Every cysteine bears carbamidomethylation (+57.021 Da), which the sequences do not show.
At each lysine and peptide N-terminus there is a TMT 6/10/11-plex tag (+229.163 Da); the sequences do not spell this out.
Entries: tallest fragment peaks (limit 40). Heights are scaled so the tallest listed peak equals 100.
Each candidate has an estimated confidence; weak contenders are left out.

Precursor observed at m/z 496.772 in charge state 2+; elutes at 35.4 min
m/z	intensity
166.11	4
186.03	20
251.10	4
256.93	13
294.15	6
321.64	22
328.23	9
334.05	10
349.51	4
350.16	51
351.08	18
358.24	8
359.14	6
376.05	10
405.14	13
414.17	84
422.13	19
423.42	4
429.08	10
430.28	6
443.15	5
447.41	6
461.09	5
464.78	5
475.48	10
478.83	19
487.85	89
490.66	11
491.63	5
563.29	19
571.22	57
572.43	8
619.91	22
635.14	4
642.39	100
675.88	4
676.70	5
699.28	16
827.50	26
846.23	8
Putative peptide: QAAAAGQF
Estimated confidence: 99%
Theoretical neutral mass: 991.5290 Da | Matched intensity: 49% | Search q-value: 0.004 | From protein: Fructose-2,6-bisphosphatase TIGAR (Tigar, Q8BZA9) | Protein positions: 38-45 | Taxon: Mus musculus | Peptide ends: one end was not made by the enzyme
Ion assignments:
166.11	y1
294.15	y2
334.05	y3-NH3
358.24	b1
405.14	y4-NH3
422.13	y4
429.08	b2
487.85	p-H2O(2+)
571.22	b4
635.14	y7
642.39	b5
699.28	b6
827.50	b7

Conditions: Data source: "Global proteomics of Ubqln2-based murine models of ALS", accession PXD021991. Species listed for the study: Homo sapiens and Mus musculus. Protease for the digest: trypsin. Fragmentation was carried out by CID. Low-resolution MS/MS; allow 0.5 m/z on fragment masses.